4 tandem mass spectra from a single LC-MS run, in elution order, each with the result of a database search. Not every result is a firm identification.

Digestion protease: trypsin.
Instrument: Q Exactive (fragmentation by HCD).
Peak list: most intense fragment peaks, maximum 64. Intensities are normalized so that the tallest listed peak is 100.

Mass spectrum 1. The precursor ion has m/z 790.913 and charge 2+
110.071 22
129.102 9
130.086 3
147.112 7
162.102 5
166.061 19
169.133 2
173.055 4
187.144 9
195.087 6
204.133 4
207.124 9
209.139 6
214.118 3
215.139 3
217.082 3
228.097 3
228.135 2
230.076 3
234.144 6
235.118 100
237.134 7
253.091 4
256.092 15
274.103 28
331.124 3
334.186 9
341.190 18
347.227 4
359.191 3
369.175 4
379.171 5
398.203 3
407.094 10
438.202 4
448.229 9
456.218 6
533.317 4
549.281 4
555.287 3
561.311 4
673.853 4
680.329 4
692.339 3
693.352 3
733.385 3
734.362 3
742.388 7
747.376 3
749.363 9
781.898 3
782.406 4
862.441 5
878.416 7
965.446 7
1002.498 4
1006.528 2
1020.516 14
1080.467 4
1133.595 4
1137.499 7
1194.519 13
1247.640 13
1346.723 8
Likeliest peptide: PHVNIGTIGHVDHGK (0.99)
PTMs: none
Elemental formula: C69H109N23O20
Bonds covered: 13 of 14
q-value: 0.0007
Residues the ladder does not order: G6-T7
Identified fragments: y1 (147.112); y2 (204.133); y3 (341.190); y4 (456.218); y5 (555.287); y6 (692.339); y7 (749.363); y8 (862.441); y10 (1020.516); y11 (1133.595); y12 (1247.640); y13 (1346.723); y13^2 (673.853); y14^2 (742.388); b2 (235.118); b3 (334.186); b4 (448.229); b5 (561.311); y1-18 (129.102); y1-17 (130.086); y4-18 (438.202); y10-18 (1002.498); y14-18^2 (733.385); a2 (207.124); a5 (533.317); parent-18^2 (781.898); parent-17^2 (782.406); internal-TI-28 (187.144); internal-GH (195.087); internal-HV-28 (209.139); internal-VN (214.118); internal-TI (215.139); internal-NI (228.135); internal-HV (237.134); internal-DH (253.091); imm(H) (110.071)

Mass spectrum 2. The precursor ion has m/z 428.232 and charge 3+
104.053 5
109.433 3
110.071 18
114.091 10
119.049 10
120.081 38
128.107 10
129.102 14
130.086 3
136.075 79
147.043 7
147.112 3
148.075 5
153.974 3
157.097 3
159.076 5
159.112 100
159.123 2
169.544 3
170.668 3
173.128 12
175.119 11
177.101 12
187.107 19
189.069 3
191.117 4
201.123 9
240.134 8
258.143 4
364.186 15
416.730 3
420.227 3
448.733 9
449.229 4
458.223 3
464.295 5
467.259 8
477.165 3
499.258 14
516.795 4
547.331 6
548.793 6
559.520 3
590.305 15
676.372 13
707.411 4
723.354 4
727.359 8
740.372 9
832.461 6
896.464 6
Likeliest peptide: SVVTGVEM[Oxidation]FR[Methyl]K (0.85)
PTMs: oxidation on M8 and methylation on R10
Elemental formula: C56H95N15O17S
Bonds covered: 7 of 10
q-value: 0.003
Residues the ladder does not order: S1-V2, E7-M8, F9-R10
Identified fragments: y1 (147.112); y3 (464.295); y5 (740.372); y6^2 (420.227); y7 (896.464); y7^2 (448.733); y8^2 (499.258); y9^2 (548.793); b2 (187.107); y1-18 (129.102); y1-17 (130.086); y4-64 (547.331); y5-64 (676.372); y7-64 (832.461); y8-64^2 (467.259); y9-64^2 (516.795); a2 (159.112); internal-GV (157.097); internal-TG (159.076); internal-VT-28 (173.128); internal-VT (201.123); internal-VTG-18 (240.134); internal-VTG (258.143); imm(M) (104.053); imm(F) (120.081)

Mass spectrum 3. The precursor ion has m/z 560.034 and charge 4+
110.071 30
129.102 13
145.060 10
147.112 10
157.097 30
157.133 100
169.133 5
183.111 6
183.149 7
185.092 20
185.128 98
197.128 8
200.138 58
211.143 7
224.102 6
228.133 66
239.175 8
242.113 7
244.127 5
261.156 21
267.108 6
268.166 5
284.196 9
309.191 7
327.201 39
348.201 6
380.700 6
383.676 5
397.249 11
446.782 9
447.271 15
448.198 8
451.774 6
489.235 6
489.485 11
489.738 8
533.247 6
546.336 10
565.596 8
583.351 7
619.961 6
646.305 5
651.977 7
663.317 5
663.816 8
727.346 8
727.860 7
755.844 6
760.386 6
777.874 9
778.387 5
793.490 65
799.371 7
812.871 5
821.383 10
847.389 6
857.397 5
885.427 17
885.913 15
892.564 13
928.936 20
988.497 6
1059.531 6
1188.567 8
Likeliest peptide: AIVPSGASTGAHEAVELRD[Carbamidomethyl]GDK (0.50) or AIVPSGASTGAHEAVELRDGD[Carbamidomethyl]K (0.20)
Localization is not certain.
Identified fragments for the first candidate: y1 (147.112); y6 (760.386); y6^2 (380.700); y8 (988.497); y9 (1059.531); y10 (1188.567); y11^2 (663.317); y13^2 (727.346); y14^2 (777.874); y15^2 (821.383); y17^2 (885.427); y18^2 (928.936); y19^3 (651.977); y19^4 (489.235); b2 (185.128); b3 (284.196); y1-18 (129.102); y2-18 (244.127); y15-17^2 (812.871); a2 (157.133); internal-PSG-18 (224.102); internal-PSG (242.113); imm(H) (110.071); y19^4 M+1 (489.485); y19^4 M+2 (489.738); y11^2 M+1 (663.816)

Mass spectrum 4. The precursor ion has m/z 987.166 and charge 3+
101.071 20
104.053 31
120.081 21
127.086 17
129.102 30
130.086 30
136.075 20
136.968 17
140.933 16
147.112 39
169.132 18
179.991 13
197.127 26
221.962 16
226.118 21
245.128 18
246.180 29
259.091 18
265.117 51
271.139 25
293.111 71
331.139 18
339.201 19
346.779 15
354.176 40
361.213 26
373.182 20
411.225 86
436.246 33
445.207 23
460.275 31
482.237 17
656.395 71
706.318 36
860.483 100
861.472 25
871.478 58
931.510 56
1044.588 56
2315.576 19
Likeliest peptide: EYIGPAQQGIEEAMQNGVLAGFPVVDVK (0.90)
PTMs: none
Elemental formula: C132H207N33O42S
Bonds covered: 6 of 27
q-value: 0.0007
Residues the ladder does not order: E1-Y2, I3-A20, G21-F22, P23-V24, V25-D26
Identified fragments: y1 (147.112); y2 (246.180); y4 (460.275); y6 (656.395); y8 (860.483); b2 (293.111); y1-18 (129.102); y1-17 (130.086); b4-18 (445.207); a2 (265.117); internal-PV-28 (169.132); internal-PV (197.127); internal-GPA (226.118); internal-FP (245.128); internal-EE (259.091); internal-NGV (271.139); internal-AMQ (331.139); internal-IGPA (339.201); internal-GPAQ (354.176); internal-AGFP (373.182); internal-PVVD (411.225); internal-PAQQG (482.237); imm(Q) (101.071); imm(M) (104.053); imm(F) (120.081); imm(Y) (136.075)